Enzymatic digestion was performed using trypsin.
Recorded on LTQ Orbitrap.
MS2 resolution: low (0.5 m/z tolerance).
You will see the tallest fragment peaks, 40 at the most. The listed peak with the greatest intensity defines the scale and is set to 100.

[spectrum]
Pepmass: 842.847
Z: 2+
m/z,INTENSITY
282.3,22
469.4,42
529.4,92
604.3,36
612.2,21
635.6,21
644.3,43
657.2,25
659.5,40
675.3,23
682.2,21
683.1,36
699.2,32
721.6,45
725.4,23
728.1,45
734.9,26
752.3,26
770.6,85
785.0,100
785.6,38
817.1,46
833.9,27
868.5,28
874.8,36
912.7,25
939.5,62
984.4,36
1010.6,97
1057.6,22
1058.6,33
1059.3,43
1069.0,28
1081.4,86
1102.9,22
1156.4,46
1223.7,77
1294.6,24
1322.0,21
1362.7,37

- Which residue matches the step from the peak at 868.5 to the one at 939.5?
  The spacing comes out at 71.0. That corresponds to alanine (A), residue mass 71.0.

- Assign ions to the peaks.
  y5 = 529.4 | b7 = 604.3 | y13 2+ = 612.2 | y6 = 644.3 | b8-H2O = 657.2 | b8 = 675.3 | y8-H3PO4 = 770.6 | parent-H2O 2+ = 833.9 | y8 = 868.5 | y10-H3PO4 = 912.7 | y9 = 939.5 | y10 = 1010.6 | b13-H3PO4 = 1058.6 | y11 = 1081.4 | b13 = 1156.4 | y13 = 1223.7 | y14 = 1294.6

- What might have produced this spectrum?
  M(ox)DGAAAAAAAGS(ph)DPDLGK 99%